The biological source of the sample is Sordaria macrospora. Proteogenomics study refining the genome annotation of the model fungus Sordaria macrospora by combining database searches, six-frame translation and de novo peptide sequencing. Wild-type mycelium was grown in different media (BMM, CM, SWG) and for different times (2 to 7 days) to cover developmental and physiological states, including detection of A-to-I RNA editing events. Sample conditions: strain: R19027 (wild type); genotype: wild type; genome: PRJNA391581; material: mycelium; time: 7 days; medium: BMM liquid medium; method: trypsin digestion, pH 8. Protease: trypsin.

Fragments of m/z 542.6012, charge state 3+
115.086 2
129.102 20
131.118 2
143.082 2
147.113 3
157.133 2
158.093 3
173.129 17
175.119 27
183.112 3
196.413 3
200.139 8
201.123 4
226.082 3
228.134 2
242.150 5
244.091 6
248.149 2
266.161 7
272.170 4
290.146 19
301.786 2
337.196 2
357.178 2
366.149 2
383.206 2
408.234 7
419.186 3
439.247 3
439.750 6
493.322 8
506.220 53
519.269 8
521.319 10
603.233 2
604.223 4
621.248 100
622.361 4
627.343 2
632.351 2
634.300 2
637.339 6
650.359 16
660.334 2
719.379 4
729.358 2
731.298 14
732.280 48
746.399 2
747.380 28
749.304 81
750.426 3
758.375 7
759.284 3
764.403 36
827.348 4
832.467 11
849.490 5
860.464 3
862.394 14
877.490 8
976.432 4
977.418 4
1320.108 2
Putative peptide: HKAALENLQDSEDR
Confidence: 0.98
PTMs: none; Formula: C66H108N22O26; Calculated mass: 1624.7805 Da; Mass error: +0.8 ppm; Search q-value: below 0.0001; From protein: Kinesin motor domain-containing protein (SMACR_04212, A0A8S8ZIR7); Position in protein: 1178-1191; Organism: Sordaria macrospora; Precursor neutral mass: 1624.782 Da; Residues whose order the peaks leave open: H1-K2
Interpreted peaks: 115.086 -> int(AA-CO), 143.082 -> int(AA), 158.093 -> y1-NH3, 175.119 -> y1, 200.139 -> int(KA), 226.082 -> int(EN-H2O), 228.134 -> int(NL), 242.150 -> int(LQ), 244.091 -> int(EN), 248.149 -> b2-H2O, 266.161 -> b2, 290.146 -> y2, 337.196 -> b3, 357.178 -> int(LEN), 366.149 -> y6-H2O++, 408.234 -> b4, 419.186 -> y3, 439.247 -> b8++, 493.322 -> a5, 506.220 -> y4, 521.319 -> b5, 603.233 -> y5-H2O, 604.223 -> y5-NH3, 621.248 -> y5, 632.351 -> b6-H2O, 650.359 -> b6, 731.298 -> y6-H2O, 732.280 -> y6-NH3, 746.399 -> b7-H2O, 747.380 -> b7-NH3, 749.304 -> y6, 764.403 -> b7, 849.490 -> a8, 860.464 -> b8-NH3, 862.394 -> y7, 877.490 -> b8, 976.432 -> y8